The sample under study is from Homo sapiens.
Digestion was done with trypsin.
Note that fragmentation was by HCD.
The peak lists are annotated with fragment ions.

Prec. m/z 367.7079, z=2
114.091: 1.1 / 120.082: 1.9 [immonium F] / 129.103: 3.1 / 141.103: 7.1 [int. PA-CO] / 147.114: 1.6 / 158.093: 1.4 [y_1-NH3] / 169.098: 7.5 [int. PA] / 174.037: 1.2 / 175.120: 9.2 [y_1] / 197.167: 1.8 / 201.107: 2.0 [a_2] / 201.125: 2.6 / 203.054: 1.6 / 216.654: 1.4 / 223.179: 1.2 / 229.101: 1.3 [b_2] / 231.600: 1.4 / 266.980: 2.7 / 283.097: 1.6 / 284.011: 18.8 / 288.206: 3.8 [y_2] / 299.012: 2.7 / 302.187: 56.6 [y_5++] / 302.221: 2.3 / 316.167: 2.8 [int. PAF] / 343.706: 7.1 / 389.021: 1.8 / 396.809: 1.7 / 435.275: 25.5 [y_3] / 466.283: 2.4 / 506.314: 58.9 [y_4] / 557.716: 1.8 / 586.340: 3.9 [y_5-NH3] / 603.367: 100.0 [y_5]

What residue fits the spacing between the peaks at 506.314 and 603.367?
Between the peaks lies a gap of 97.053, matching proline (P), for which the residue mass is 97.053.

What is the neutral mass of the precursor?
The expression (m/z − 1.00728) × 2 evaluates to 733.401 Da.

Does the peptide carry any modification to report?
Modifications to report: none.

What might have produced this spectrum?
MPAFLR
Confidence: secure

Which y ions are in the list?
y1, y2, y3, y4 and y5.